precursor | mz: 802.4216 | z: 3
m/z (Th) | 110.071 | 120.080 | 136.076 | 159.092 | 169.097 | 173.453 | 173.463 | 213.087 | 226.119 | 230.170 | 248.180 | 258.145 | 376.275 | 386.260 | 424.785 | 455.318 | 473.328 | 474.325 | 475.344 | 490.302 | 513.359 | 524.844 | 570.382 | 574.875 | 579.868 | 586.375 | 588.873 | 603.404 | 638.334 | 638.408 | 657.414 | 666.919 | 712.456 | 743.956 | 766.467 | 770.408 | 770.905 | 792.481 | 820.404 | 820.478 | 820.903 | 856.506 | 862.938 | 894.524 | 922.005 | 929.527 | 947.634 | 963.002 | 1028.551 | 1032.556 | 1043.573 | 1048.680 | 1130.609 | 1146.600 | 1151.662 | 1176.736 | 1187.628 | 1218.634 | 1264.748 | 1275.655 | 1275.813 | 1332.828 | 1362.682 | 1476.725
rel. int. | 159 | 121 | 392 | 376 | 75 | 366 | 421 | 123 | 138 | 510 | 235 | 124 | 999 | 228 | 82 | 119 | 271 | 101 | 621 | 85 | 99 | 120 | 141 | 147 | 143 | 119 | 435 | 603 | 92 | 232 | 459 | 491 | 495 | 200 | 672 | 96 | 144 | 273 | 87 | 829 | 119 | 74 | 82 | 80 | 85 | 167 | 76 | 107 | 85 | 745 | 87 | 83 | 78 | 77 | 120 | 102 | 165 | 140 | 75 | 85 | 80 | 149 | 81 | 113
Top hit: (tmt)-LGLGSYPDWGSNYYQVK(tmt), 0.99
Modifications: a TMT 6/10/11-plex tag on the N-terminus and a TMT 6/10/11-plex tag on K17 | Molecular formula: C107[13C]8H167N23[15N]2O31 | Mass error: -1.6 ppm | Explained intensity: 55% | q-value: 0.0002 | From protein: FAD synthase (FLAD1, Q8NFF5) | Protein positions: 308-324
Peak labels: 136.08 is imm(Y); 159.09 is imm(W); 213.09 is int PD; 230.17 is tag ion; 258.15 is int LGS; 376.28 is y1; 475.34 is y2; 513.36 is b3; 570.38 is b4; 586.38 is y3-NH3; 603.40 is y3; 657.41 is b5; 766.47 is y4; 792.48 is a6; 820.48 is b6; 929.53 is y5; 1032.56 is b8; 1043.57 is y6; 1130.61 is y7; 1187.63 is y8; 1218.63 is b9; 1275.66 is b10; 1362.68 is b11; 1476.73 is b12

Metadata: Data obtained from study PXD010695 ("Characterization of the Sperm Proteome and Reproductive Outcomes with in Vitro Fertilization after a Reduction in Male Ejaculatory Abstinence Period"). The sample was obtained from Homo sapiens. Experimental condition: material: sperm from semen; clinical group: normal. The peptides result from digestion with trypsin. Setup: Orbitrap Fusion, HCD.